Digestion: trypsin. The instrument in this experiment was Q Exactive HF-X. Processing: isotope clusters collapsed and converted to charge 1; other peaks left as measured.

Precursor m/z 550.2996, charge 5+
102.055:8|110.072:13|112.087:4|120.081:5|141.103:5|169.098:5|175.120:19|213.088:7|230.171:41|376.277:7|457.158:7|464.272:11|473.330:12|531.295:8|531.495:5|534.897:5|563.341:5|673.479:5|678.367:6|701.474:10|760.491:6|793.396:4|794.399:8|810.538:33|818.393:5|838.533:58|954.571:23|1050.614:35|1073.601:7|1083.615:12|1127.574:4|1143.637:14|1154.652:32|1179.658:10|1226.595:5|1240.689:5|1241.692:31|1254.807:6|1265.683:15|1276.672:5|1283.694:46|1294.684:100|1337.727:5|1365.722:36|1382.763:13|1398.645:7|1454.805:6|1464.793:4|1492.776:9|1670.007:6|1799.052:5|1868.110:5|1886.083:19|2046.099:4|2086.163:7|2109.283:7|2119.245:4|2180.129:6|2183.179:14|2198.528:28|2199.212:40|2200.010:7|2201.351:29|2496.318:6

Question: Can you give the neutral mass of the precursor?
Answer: In daltons, 2746.462, from (m/z − 1.00728) × 5.

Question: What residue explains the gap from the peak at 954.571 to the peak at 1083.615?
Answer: They sit 129.044 apart, and that matches glutamate (E) (residue mass 129.043).

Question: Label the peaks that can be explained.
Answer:
imm E	102.055
imm H	110.072
imm R-NH3	112.087
y1	175.120
int(PD)	213.088
cleaved tag	230.171
int(PDED)	457.158
a2	673.479
b2	701.474
y4	760.491
a3	810.538
b3	838.533
y6	954.571
b5	1050.614
y7	1083.615
y8	1154.652
b6	1179.658
y9-H2O	1265.683
b7-H2O	1276.672
y9	1283.694
b7	1294.684
a8	1337.727
b8	1365.722
y10	1382.763
b9	1464.793

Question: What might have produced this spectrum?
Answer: [TMT6plex]-NK[TMT6plex]HPDEDAVEAEGHEVK[TMT6plex]R 0.99

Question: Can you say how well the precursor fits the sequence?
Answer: We calculate m/z 550.2994, so the error is +0.3 ppm.

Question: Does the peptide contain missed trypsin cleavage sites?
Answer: The sequence shows 2: after K2 and K17.

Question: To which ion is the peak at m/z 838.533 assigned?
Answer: What appears at m/z 838.533 is b3, namely the first 3 residues (NKH), charge 1+.